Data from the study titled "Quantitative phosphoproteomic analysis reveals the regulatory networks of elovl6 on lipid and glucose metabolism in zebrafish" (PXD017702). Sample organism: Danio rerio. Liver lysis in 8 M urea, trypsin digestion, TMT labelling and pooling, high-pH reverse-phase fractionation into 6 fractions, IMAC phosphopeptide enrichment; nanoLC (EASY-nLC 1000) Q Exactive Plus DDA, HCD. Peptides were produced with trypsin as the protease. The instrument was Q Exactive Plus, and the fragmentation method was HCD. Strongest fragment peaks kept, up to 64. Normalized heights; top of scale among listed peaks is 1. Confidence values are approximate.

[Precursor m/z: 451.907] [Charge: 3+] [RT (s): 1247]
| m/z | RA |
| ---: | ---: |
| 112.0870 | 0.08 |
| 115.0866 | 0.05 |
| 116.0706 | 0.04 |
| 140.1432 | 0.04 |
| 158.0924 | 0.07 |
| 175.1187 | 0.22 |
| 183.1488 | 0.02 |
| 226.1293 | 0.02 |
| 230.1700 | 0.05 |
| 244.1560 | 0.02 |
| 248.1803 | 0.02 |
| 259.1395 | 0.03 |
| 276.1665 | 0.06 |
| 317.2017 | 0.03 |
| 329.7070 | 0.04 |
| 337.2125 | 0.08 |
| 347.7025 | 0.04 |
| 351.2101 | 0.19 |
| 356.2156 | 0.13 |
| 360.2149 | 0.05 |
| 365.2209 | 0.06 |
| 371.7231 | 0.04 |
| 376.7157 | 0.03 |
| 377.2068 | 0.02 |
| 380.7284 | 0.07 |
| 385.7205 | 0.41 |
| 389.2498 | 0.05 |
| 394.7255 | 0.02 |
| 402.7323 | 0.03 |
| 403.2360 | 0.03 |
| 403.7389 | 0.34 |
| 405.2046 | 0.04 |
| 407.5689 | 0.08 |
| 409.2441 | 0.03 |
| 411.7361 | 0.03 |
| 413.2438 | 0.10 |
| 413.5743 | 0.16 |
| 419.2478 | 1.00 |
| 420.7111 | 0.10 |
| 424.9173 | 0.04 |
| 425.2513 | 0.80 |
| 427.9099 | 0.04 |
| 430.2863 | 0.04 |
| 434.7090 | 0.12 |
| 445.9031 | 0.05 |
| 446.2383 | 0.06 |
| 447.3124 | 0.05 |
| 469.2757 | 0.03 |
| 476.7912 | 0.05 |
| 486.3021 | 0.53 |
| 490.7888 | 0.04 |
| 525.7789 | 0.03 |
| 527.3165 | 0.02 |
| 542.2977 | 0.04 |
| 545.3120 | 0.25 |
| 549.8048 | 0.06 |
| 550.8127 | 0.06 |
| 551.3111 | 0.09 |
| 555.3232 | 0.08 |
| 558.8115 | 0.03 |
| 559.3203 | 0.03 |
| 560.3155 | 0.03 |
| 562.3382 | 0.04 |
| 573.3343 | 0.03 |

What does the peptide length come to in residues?
9 residues in total.

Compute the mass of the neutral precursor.
It comes to 1352.699 Da, via (m/z − 1.00728) × 3.

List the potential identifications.
(+229.16)-SLDRS(+79.97)PLTR [99%]

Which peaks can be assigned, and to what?
112.09: immonium R-NH3, 158.09: y1-NH3, 175.12: y1, 230.17: tag ion, 259.14: y2-NH3, 276.17: y2, 317.20: b1, 351.21: b4^2, 356.22: y6-H3PO4^2, 385.72: b5-H3PO4^2, 389.25: y3, 405.20: y6^2, 419.25: p-H3PO4^3, 430.29: b2, 434.71: b5^2, 445.90: p-H2O^3, 446.24: p-H2O^3 isotope, 469.28: y4-NH3, 486.30: y4, 490.79: b7-H3PO4^2, 545.31: b3, 555.32: y5-H3PO4

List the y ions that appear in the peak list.
y1, y2, y3, y4 and y6.

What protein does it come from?
Kinesin-like protein KIF21A isoform X1 (si:cabz01066312.1, A0AC58JCF5), residues 1187 to 1195.

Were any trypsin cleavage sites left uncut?
The chain stayed uncut after R4, which makes 1.